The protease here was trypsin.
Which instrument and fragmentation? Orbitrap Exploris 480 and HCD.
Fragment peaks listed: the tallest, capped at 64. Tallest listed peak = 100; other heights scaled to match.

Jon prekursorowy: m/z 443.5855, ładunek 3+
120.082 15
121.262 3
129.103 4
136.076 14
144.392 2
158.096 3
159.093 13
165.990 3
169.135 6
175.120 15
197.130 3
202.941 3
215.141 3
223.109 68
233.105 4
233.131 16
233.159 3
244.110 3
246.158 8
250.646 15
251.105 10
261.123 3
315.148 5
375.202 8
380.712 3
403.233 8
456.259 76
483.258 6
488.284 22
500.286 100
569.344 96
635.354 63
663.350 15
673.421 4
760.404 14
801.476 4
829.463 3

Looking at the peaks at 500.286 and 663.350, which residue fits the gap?
The gap is 163.064, which matches tyrosine (Y), residue mass 163.063.

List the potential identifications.
RLADIPYPVER
Match confidence: 99%

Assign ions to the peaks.
  500.286 y4
  569.344 b5
  456.259 b4
  233.131 internal PY-CO
  250.646 y4++
  175.120 y1
  663.350 y5
  760.404 y6
  136.076 Imm-Y
  403.233 y3
  169.135 internal PV-CO
  483.258 y4-NH3
  829.463 b7
  261.123 internal PY
  158.096 y1-NH3
  197.130 internal PV

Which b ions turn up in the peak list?
b4, b5 and b7.

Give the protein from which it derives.
Uncharacterized protein (C3Y92_19610, A0A4P6HRE8, Solidesulfovibrio carbinolicus), residues 102 to 112.

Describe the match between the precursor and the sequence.
The theoretical value, m/z 443.5822, yields a relative error of +7.4 ppm.

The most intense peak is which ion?
m/z 500.286 is identified as y4, representing the last 4 residues (PVER), charge 1+.